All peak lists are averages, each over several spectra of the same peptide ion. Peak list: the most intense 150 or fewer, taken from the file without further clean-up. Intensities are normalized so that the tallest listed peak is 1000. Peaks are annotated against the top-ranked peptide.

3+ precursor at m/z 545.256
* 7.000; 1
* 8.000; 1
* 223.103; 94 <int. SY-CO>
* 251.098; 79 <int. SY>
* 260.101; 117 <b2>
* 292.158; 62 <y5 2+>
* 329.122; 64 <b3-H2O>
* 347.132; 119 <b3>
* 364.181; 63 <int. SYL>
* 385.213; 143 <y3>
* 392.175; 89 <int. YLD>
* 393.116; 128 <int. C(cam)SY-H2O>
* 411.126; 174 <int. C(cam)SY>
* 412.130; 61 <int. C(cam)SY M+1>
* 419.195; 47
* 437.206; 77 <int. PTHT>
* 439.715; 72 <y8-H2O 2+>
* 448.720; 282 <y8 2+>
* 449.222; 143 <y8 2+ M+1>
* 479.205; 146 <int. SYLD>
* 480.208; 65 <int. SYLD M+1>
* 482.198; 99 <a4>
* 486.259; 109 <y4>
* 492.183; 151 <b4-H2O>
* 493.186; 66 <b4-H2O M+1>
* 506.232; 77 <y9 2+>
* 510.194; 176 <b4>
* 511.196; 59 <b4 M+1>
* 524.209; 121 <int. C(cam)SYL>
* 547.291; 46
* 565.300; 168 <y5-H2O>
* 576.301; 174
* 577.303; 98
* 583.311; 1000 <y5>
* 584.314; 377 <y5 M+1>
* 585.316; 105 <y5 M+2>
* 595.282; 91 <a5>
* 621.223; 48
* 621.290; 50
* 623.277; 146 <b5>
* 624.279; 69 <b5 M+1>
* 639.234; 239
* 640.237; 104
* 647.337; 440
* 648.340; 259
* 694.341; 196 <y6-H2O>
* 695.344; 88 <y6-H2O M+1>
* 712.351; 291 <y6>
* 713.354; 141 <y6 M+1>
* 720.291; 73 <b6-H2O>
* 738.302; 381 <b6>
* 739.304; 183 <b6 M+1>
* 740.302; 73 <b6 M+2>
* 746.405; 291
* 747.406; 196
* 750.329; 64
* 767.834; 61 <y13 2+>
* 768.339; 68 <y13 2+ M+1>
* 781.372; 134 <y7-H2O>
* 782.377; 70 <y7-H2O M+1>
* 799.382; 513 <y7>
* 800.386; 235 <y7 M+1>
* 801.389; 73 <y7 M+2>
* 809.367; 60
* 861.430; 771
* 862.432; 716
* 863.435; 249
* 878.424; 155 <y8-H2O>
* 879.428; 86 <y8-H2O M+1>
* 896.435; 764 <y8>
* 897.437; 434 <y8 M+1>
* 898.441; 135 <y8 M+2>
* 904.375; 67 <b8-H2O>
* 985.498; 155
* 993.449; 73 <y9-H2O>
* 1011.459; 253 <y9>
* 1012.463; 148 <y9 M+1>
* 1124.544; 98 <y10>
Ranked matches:
* VC(cam)SYLDPSEPTHTK	confident
PTMs: carbamidomethylation on C2
Monoisotopic mass: 1632.7454 Da
Intensity explained: 71%

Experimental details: The specimen is from Zea mays. Fragmentation by CID.